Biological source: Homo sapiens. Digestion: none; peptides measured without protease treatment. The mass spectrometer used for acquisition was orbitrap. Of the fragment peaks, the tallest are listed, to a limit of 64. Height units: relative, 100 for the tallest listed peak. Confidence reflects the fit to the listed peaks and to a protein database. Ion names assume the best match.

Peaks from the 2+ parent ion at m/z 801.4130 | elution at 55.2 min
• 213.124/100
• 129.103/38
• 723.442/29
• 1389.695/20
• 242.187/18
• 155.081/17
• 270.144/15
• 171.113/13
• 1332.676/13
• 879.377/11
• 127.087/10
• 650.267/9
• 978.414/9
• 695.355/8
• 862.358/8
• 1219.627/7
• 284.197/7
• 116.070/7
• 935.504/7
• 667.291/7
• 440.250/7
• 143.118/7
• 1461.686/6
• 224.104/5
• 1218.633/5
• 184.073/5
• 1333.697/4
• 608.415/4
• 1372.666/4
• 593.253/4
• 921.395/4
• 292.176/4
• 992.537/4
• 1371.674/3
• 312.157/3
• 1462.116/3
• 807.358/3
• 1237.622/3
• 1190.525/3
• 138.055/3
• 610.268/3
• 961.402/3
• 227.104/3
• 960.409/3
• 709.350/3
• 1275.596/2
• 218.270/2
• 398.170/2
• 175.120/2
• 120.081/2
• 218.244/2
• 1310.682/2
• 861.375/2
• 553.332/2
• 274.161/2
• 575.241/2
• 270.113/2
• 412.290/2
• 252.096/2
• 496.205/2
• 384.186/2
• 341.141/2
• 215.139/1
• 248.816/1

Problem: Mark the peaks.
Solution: {"116.070": "y1 +P", "213.124": "y2 +P", "270.144": "y3 +G", "384.186": "y4 +N", "879.377": "y9", "1190.525": "y12 +PVD", "171.113": "b2 +AV", "284.197": "b3 +L", "412.290": "b4 +K", "608.415": "b6 +PV", "723.442": "b7 +D", "935.504": "b9 +PD", "992.537": "b10 +G", "1218.633": "b12 +PE", "1332.676": "b13 +N", "1389.695": "b14 +G", "695.355": "b14^2", "496.205": "y5-NH3", "593.253": "y6-NH3", "650.267": "y7-NH3", "861.375": "y9-H2O", "862.358": "y9-NH3", "1371.674": "b14-H2O", "1372.666": "b14-NH3", "143.118": "a2", "127.087": "internal GP-CO", "155.081": "internal GP", "227.104": "internal PE", "242.187": "internal LK", "312.157": "internal PVD", "440.250": "internal KPVD", "1219.627": "b12+i"}

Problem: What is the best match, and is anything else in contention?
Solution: AVLKPVDPDGPENGPP 0.99

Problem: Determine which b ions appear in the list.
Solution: b2, b3, b4, b6, b7, b9, b10, b12, b13 and b14.

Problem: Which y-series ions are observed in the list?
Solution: y1, y2, y3, y4, y9 and y12.